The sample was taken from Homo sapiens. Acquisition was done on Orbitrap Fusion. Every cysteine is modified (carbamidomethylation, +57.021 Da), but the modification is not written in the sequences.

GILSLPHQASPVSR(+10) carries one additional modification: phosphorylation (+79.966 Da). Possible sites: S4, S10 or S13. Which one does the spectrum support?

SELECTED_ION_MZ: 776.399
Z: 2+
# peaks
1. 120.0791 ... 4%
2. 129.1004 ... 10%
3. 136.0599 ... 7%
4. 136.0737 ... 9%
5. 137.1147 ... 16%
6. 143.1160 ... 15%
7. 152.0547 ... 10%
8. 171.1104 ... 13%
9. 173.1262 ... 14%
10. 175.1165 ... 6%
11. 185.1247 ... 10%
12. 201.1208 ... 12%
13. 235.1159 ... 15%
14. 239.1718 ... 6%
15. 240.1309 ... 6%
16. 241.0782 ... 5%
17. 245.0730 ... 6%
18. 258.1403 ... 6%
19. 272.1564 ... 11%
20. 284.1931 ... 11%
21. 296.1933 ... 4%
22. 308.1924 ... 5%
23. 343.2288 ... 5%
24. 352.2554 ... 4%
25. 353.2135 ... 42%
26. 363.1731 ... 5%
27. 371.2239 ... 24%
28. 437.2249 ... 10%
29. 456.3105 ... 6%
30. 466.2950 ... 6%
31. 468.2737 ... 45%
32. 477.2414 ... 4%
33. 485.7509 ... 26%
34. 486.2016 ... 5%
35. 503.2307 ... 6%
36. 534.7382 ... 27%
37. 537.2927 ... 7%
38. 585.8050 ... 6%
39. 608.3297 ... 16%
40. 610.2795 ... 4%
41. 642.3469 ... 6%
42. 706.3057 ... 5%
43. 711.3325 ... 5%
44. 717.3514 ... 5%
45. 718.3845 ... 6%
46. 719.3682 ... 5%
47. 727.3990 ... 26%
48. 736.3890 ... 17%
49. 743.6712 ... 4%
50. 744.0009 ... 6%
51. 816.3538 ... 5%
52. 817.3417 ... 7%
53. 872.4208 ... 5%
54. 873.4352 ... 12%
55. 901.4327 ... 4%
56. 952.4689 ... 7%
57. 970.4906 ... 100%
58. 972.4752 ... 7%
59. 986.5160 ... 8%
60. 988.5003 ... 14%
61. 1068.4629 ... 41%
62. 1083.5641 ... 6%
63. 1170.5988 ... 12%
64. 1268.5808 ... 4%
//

The site is S10, that is, GILSLPHQAS(ph)PVSR(+10). The site that agrees with y2 at 272.1564 and y4 at 468.2737 is S10 and not S13. Looking at y9^2 at 534.7382, y6 at 706.3057 and y9 at 1068.4629, the match is with S10, not with S4.

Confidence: 0.99
Marked peaks: 185.1247: y1 | 272.1564: y2 | 468.2737: y4 | 706.3057: y6 | 1068.4629: y9 | 534.7382: y9^2 | 1268.5808: y11 | 171.1104: b2 | 284.1931: b3 | 371.2239: b4 | 537.2927: y5-H3PO4 | 608.3297: y6-H3PO4 | 736.3890: y7-H3PO4 | 816.3538: y7-H2O | 817.3417: y7-NH3 | 437.2249: y8-H3PO4^2 | 970.4906: y9-H3PO4 | 485.7509: y9-H3PO4^2 | 1170.5988: y11-H3PO4 | 585.8050: y11-H3PO4^2 | 642.3469: y12-H3PO4^2 | 353.2135: b4-H2O | 466.2950: b5-H2O | 143.1160: a2 | 343.2288: a4 | 727.3990: precursor-H3PO4^2 | 173.1262: int(LS-CO) | 201.1208: int(LS) | 235.1159: int(PH) | 363.1731: int(PHQ)